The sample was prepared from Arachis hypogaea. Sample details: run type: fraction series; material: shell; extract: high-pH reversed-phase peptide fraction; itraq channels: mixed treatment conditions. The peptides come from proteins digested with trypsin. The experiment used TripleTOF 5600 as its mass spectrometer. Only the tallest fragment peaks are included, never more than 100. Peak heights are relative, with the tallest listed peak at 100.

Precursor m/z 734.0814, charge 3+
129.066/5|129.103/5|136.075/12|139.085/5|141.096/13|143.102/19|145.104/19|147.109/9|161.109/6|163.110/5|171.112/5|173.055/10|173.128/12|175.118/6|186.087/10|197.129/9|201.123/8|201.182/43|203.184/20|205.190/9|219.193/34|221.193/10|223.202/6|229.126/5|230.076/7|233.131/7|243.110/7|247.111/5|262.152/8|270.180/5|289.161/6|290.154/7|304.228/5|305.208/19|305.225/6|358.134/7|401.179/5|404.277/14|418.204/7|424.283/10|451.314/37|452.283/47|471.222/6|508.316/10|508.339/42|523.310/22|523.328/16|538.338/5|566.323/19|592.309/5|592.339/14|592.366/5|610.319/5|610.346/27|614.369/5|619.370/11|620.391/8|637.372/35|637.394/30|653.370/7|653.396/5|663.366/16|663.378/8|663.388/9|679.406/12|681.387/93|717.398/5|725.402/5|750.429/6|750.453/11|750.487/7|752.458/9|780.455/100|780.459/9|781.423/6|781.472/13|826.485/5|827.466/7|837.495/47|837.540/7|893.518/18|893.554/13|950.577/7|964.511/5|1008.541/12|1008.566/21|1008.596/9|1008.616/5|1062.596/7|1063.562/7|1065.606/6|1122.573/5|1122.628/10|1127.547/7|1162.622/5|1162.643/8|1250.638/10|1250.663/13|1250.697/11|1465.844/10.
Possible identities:
  [+304.2054]-FASAVLDGGQISIEGK[+304.2054] - confident
Modified residues: an iTRAQ 8-plex tag on the N-terminus and an iTRAQ 8-plex tag on K16 | Molecular formula: C84[13C]14H162N24[15N]2O30 | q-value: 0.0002 | Source protein: D-3-phosphoglycerate dehydrogenase (Ahy_B04g068939, A0A444ZB77) | Taxon: Arachis hypogaea | Measured neutral mass: 2199.222 Da | Residues whose order the peaks leave open: none
Labelled peaks: 451.314 is y1, 508.339 is y2, 637.372 is y3, 750.453 is y4, 837.495 is y5, 950.577 is y6, 452.283 is b1, 523.310 is b2, 610.346 is b3, 681.387 is b4, 780.455 is b5, 893.554 is b6, 1008.566 is b7, 1065.606 is b8, 1122.628 is b9, 1250.663 is b10, 619.370 is y3-H2O, 592.339 is b3-H2O, 663.378 is b4-H2O, 424.283 is a1, 752.458 is a5, 171.112 is int(AV), 173.055 is int(DG), 173.128 is int(IS-CO), 186.087 is int(GQ), 201.123 is int(IS), 230.076 is int(DGG), 243.110 is int(GGQ), 358.134 is int(DGGQ)